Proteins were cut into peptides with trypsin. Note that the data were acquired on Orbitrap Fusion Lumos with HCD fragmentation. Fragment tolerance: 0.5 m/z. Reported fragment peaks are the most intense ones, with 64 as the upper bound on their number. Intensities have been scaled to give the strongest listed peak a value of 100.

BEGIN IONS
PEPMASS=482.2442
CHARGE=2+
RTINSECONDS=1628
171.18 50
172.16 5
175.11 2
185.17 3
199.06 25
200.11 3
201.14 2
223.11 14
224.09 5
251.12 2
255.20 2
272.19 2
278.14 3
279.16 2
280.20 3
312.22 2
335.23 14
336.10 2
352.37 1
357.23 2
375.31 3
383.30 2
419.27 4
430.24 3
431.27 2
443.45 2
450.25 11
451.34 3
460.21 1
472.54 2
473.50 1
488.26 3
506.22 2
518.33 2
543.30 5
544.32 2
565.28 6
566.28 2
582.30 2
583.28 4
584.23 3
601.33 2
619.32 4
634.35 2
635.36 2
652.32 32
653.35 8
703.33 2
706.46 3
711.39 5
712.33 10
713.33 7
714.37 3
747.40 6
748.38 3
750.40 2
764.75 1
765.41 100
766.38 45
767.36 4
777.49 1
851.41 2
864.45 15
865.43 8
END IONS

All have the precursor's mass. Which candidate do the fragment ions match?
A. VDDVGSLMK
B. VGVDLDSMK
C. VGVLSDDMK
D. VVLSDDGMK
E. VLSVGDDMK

Answer: D
Ion matches (b and y): 4 for A, 2 for B, 2 for C, 10 for D and 3 for E.

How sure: confident
Ion assignments: a2 at 171.18; b2 at 199.06; y2 at 278.14; y3 at 335.23; y7(2+) at 383.30; y4 at 450.25; y4+i at 451.34; y5 at 565.28; y5+i at 566.28; a6 at 601.33; y6 at 652.32; y6+i at 653.35; y7-H2O at 747.40; y7 at 765.41; y7+i at 766.38; y8 at 864.45; y8+i at 865.43